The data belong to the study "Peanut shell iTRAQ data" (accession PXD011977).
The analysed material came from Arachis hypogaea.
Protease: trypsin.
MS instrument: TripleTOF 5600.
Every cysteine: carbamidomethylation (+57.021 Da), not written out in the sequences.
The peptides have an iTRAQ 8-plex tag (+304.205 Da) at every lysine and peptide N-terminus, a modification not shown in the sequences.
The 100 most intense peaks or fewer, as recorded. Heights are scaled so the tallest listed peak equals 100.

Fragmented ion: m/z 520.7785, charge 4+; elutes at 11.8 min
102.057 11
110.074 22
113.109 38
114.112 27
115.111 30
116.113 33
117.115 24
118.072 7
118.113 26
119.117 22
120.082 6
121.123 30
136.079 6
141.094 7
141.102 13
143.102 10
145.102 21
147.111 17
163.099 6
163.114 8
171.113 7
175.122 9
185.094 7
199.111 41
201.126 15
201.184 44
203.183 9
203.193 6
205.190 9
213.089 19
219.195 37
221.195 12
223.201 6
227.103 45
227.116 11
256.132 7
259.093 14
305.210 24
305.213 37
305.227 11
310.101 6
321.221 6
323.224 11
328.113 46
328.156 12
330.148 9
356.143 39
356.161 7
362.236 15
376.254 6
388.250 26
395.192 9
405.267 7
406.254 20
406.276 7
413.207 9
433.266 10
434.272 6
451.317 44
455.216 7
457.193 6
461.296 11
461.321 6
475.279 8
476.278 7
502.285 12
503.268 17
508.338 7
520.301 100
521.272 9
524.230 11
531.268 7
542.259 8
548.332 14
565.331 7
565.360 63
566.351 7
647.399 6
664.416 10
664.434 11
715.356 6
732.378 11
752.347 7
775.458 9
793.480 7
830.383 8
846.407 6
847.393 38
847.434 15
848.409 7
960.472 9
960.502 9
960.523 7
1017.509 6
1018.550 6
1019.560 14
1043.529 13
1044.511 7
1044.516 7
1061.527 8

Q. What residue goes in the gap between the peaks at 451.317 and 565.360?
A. With a residue mass of 114.043, asparagine (N) matches the gap of 114.043.

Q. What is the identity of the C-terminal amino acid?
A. Lysine (K).

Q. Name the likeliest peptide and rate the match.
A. TNPDDLTPEEVNK
Assignment confidence: confident

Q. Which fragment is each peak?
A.
  113.109 reporter ion
  114.112 reporter ion
  115.111 reporter ion
  116.113 reporter ion
  117.115 reporter ion
  118.113 reporter ion
  119.117 reporter ion
  121.123 reporter ion
  305.213 tag ion
  328.113 int. PDD
  356.143 int. PEE
  406.254 b1
  451.317 y1
  455.216 int. PEEV
  457.193 int. TPEE
  502.285 b2-H2O
  503.268 b2-NH3
  548.332 y2-NH3
  565.360 y2
  647.399 y3-NH3
  664.434 y3
  715.356 b4-NH3
  732.378 b4
  775.458 y4-H2O
  793.480 y4
  830.383 b5-NH3
  847.393 b5
  960.502 b6
  1019.560 y6
  1043.529 b7-H2O
  1044.516 b7-NH3
  1061.527 b7

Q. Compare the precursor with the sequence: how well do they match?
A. A theoretical m/z of 520.7809 puts the error at -4.6 ppm.

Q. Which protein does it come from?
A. Formate--tetrahydrofolate ligase (Ahy_A09g041768, A0A445BDW2), residues 206 to 218 (other genes whose proteins hold it: 2).

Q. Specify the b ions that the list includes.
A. b1, b4, b5, b6 and b7.

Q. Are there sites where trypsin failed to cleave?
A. None present.